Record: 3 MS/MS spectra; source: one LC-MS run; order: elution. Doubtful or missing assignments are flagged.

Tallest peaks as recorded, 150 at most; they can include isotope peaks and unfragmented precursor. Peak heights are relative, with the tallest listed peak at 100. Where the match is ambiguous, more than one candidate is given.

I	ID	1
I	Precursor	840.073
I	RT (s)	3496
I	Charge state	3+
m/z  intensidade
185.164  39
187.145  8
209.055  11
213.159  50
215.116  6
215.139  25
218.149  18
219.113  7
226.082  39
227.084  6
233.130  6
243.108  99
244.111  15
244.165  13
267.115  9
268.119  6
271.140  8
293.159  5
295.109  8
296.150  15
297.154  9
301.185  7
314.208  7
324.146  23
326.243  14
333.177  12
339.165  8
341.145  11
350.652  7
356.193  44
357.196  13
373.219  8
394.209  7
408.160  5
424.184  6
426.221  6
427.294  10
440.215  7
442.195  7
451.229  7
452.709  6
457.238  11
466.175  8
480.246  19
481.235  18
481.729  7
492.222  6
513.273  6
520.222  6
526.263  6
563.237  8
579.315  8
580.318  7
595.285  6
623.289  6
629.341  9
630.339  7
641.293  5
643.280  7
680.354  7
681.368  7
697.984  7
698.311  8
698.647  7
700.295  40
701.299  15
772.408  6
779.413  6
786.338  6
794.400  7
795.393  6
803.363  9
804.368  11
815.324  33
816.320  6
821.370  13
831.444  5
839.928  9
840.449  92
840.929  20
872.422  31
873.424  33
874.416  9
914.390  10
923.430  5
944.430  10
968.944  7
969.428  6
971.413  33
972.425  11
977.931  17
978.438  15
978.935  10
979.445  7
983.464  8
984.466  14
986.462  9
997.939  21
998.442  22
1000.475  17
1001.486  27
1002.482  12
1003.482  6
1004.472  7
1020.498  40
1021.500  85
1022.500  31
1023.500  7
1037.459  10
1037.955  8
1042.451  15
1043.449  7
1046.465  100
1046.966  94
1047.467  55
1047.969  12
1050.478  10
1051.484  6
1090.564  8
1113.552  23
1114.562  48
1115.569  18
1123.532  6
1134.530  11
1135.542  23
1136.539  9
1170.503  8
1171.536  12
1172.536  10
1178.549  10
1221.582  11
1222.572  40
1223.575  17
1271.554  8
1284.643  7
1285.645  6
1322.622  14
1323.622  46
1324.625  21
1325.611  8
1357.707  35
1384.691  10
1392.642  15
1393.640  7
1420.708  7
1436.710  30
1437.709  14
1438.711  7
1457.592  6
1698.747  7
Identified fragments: a2 at 185.164, b2 at 213.159, internal PAGA at 297.154, internal VLT at 314.208, b3 at 326.243, y7(2+) at 350.652, internal PPAGA at 394.209, y8(2+) at 408.160, y4 at 426.221, b4 at 427.294, internal PPAGAG at 451.229, y6 at 643.280, y7 at 700.295, y7 isotope at 701.299, y8 at 815.324, y8 isotope at 816.320, y18(2+) at 821.370, y9 at 914.390, y10 at 971.413, y10 isotope at 972.425, y23(2+) at 997.939, y23(2+) isotope at 998.442, y24-18(2+) at 1037.459, y24-18(2+) isotope at 1037.955, y11 at 1042.451, y11 isotope at 1043.449, y24(2+) at 1046.465, y24(2+) isotope at 1046.966, y24(2+) 2nd isotope at 1047.467, y24(2+) 3rd isotope at 1047.969, y13 at 1170.503, y14 at 1271.554, y19 at 1698.747
Ranked matches: {"LVLTPPAGAGPSGETGAAGVDGGC(+57.02)GGRH": "near certain, 99%"}
Observed mass: 2517.197 Da

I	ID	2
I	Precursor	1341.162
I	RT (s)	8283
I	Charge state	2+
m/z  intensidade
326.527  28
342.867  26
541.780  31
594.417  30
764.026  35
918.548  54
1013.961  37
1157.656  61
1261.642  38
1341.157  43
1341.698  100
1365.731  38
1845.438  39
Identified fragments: y8 at 918.548, y11 at 1157.656, prec(2+) at 1341.157
Ranked matches: {"FPSSLTSSLC(+57.02)TDNNPAAFLVNQAVK": "toss-up, 60%", "something else": "toss-up, 40%"}
Observed mass: 2680.309 Da

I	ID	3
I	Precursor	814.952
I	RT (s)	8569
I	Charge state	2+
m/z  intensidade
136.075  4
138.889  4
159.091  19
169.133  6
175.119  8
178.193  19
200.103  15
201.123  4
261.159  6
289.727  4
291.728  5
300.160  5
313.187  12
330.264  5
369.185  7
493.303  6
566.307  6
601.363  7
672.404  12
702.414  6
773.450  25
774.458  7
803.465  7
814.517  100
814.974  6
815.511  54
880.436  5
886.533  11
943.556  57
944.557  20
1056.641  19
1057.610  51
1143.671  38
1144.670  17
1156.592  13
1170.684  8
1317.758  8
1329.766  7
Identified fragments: immonium W at 159.091, y1 at 175.119, internal SL at 201.123, y5 at 601.363, y6 at 672.404, y7 at 773.450, y7 isotope at 774.458, y8 at 886.533, y9 at 943.556, y9 isotope at 944.557, y10 at 1056.641, y11 at 1143.671, y11 isotope at 1144.670
Ranked matches: {"ADIWSLGITAIELAR": "near certain, 99%"}
Observed mass: 1627.889 Da

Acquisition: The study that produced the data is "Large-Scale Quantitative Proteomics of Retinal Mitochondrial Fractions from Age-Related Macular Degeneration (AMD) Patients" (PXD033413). The sample was taken from Homo sapiens. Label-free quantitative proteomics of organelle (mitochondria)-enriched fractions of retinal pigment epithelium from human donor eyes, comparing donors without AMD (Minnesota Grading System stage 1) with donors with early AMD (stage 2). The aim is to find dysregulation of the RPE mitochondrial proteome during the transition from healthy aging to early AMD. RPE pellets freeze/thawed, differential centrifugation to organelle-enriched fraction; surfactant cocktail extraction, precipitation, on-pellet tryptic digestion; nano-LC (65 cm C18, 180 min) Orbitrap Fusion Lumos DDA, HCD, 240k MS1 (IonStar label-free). Conditions of this sample: material: retinal pigment epithelium, organelle-enriched fraction; clinical group: early AMD (Minnesota Grading System stage 2). The protease here was trypsin. These spectra were measured on Orbitrap Fusion Lumos.